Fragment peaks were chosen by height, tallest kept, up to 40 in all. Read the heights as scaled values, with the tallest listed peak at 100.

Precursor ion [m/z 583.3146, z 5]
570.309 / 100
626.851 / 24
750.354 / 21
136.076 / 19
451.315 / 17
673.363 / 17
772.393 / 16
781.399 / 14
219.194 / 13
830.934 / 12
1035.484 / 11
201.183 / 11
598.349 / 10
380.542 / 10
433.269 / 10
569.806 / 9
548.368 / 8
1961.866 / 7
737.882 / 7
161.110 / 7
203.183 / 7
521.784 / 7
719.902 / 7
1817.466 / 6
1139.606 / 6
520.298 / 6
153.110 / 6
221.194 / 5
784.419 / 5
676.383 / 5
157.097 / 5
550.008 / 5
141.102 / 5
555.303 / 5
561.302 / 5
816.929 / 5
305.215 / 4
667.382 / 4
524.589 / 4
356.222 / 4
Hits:
1) [iTRAQ8plex]-QSDDYK[iTRAQ8plex]ESVLPSSC[Carbamidomethyl]TK[iTRAQ8plex]R, 99%
PTMs: an iTRAQ 8-plex tag on the N-terminus, an iTRAQ 8-plex tag on K6, carbamidomethylation on C14 and an iTRAQ 8-plex tag on K16
Elemental formula: C103[13C]21H206N33[15N]3O41S
Monoisotopic mass: 2911.5477 Da
Error: -3.8 ppm
Explained intensity: 66%
Peak labels:
  570.309 y7^2+
  626.851 y8^2+
  750.354 b4
  136.076 immonium Y
  673.363 b6^2+
  772.393 b8-H2O^2+
  781.399 b8^2+
  830.934 b9^2+
  380.542 y7^3+
  433.269 b1
  737.882 b7^2+
  521.784 y6^2+
  719.902 y10^2+
  1139.606 y7
  520.298 b2
  784.419 y11^2+
  676.383 y9^2+
  561.302 y7-H2O^2+
  305.215 whole tag
  667.382 y12^3+

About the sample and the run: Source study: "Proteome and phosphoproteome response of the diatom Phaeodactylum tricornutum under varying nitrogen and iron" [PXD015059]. Material from Phaeodactylum tricornutum was analysed. Sample details: material: cells; fraction: fraction 3. MS used: LTQ Orbitrap Velos.